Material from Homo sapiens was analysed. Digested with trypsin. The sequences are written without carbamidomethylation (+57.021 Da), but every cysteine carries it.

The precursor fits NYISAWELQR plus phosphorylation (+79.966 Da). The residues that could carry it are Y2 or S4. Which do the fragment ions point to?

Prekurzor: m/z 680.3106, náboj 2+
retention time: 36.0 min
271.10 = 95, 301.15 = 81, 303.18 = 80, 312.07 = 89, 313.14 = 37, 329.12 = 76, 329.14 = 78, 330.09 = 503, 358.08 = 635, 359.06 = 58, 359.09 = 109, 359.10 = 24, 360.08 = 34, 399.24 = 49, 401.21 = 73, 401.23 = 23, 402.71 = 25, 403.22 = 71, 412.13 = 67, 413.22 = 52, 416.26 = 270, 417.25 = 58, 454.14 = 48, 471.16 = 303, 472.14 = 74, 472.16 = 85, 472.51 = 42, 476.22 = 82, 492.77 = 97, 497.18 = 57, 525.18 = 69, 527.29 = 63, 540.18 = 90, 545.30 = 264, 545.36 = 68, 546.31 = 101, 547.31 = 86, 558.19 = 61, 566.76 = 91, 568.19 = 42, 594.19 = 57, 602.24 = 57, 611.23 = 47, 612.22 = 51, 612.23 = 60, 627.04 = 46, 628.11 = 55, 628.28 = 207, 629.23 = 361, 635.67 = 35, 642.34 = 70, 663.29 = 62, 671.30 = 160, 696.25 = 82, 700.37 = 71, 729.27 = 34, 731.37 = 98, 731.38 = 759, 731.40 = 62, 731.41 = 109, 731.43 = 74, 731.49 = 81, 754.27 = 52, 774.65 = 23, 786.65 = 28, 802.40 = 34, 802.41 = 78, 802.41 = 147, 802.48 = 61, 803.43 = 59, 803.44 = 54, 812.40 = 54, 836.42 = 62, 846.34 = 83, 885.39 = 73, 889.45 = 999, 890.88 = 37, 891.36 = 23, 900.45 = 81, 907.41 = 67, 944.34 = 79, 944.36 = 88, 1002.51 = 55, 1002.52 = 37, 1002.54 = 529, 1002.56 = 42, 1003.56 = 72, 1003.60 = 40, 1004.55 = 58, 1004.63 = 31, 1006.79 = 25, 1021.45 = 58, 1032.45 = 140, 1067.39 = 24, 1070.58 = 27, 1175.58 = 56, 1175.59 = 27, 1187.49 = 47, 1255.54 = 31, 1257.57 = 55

What is seen for b2 at 358.08, y7 at 889.45 and y8 at 1002.54 fits Y2 and does not fit S4. Result: site Y2, NY(+79.97)ISAWELQR.

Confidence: high
Matched peaks: 303.18 y2, 330.09 a2, 358.08 b2, 399.24 y3-17, 416.26 y3, 454.14 b3-17, 471.16 b3, 492.77 y8-18^2, 527.29 y4-18, 540.18 b4-18, 545.30 y4, 558.19 b4, 611.23 b5-18, 612.22 b5-17, 629.23 b5, 671.30 precursor-18^2, 731.38 y5, 802.41 y6, 889.45 y7, 944.36 b7, 1002.54 y8